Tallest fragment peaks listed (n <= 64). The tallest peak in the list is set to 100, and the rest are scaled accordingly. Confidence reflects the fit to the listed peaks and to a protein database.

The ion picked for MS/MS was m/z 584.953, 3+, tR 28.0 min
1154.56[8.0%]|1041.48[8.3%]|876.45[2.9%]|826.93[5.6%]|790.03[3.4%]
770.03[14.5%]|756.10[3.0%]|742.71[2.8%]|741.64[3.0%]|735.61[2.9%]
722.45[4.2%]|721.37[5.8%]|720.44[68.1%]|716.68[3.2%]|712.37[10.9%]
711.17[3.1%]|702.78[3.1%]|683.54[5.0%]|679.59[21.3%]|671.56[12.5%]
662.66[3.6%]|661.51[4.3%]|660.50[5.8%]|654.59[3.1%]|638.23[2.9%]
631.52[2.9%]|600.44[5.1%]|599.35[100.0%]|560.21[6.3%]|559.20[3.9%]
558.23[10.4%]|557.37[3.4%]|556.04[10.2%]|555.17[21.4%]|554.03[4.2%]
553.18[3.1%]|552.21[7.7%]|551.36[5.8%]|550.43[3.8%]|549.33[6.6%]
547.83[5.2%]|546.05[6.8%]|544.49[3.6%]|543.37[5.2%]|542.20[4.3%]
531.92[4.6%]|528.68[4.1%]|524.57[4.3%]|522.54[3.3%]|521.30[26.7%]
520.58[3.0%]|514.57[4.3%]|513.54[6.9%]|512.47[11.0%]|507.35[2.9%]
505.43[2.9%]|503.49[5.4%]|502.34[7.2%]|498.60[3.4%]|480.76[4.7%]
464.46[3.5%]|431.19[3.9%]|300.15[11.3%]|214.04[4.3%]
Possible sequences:
* IHSGVGSC[+57.0215]ENIPAQQR, probability 99%
Modifications: carbamidomethylation on C8
Molecular formula: C71H117N25O25S
Theoretical neutral mass: 1751.8373 Da
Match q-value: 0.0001
Measured neutral mass: 1751.837 Da
Order taken from the database: I1-G4, V5-G6, C8-N10
Identified fragments:
  431.19 y3
  502.34 y4
  599.35 y5
  300.15 y5 2+
  712.37 y6
  558.23 y9 2+
  679.59 y12 2+
  551.36 b6
  1041.48 b10
  521.30 b10 2+
  1154.56 b11
  790.03 b15 2+
  512.47 b10-H2O 2+
  600.44 y5 isotope

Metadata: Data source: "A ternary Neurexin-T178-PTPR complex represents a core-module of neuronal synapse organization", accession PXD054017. The study covers Mus musculus and Rattus norvegicus. Sample conditions: material: brain membrane fraction; genotype: NRX3 knockout; treatment: affinity purification with anti-NRX3; method: Orbitrap Elite, CID top10. Digested with trypsin. The fragments were produced by CID. MS2 resolution: low (0.5 m/z tolerance).